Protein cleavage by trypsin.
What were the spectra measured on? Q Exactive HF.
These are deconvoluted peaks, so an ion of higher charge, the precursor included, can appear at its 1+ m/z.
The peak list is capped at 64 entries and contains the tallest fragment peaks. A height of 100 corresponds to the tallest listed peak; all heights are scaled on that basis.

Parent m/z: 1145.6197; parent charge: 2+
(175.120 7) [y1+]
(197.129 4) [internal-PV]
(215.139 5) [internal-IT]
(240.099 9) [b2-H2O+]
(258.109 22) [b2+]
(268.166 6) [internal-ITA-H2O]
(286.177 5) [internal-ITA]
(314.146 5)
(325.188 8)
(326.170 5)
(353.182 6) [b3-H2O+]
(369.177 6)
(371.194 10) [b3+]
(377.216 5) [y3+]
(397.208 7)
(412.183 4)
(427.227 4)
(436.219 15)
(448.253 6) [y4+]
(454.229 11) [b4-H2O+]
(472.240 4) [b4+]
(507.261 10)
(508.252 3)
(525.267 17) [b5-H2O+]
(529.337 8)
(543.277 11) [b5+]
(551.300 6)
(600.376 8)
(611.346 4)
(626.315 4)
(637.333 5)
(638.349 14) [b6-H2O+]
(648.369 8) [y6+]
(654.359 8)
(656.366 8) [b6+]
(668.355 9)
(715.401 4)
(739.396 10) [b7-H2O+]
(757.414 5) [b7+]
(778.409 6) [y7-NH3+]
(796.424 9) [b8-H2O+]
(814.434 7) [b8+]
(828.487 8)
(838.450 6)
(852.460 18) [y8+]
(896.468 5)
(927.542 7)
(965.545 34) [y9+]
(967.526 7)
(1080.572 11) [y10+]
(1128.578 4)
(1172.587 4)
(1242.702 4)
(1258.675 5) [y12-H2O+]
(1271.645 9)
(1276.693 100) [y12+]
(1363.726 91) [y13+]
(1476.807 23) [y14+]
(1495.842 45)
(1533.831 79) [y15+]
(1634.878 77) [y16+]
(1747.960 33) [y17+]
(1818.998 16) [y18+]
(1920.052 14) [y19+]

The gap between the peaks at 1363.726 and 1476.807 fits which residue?
The spacing of 113.081 matches leucine or isoleucine (L/I), whose residue mass is 113.084.

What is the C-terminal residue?
Arginine, R.

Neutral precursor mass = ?
2289.225 Da; that is (m/z − 1.00728) times 2.

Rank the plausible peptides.
EQITALTGLSPVDLGFSLATTR
Chance of being right: 99%

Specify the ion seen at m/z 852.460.
For m/z 852.460, the assignment is y8+: the last 8 residues (GFSLATTR), charge 1+.

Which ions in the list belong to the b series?
b2, b3, b4, b5, b6, b7 and b8.

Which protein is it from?
Phenolphthiocerol synthesis polyketide synthase type I Pks15/1 (SRIMR7_01755, A0ABY3YSW9), residues 514 to 535.

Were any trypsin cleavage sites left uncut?
Missed sites: 0.